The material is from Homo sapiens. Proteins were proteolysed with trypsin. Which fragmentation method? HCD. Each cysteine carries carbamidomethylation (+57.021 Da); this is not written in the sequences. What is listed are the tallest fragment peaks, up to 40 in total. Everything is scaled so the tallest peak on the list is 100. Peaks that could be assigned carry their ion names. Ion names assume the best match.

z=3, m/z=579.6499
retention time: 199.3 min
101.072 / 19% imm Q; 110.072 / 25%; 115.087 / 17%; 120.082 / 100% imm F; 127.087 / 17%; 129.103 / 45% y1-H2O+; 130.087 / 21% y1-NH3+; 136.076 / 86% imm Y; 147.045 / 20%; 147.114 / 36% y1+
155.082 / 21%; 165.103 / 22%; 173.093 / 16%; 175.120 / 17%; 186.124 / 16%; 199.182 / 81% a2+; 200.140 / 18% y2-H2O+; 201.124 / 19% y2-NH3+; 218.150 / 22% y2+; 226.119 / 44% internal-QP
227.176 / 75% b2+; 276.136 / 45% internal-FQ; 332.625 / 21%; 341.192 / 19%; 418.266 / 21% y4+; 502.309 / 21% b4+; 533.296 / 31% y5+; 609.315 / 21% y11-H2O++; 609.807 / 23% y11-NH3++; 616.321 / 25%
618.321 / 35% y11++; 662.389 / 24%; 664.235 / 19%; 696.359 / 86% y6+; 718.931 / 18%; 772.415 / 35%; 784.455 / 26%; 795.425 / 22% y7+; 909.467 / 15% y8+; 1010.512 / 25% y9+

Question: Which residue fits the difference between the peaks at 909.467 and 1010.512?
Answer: The interval measures 101.045 and matches threonine (T), residue mass 101.048.

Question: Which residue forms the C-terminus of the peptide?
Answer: The residue is lysine (K).

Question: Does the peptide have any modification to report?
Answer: Negative.

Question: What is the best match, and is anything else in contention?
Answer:
1. ILFQPQTNVYDSLAK	0.99

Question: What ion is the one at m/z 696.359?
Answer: m/z 696.359 represents y6+, namely the last 6 residues (YDSLAK), charge 1+.

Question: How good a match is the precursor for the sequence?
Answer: Compared with the calculated m/z (579.6454), the error amounts to +7.7 ppm.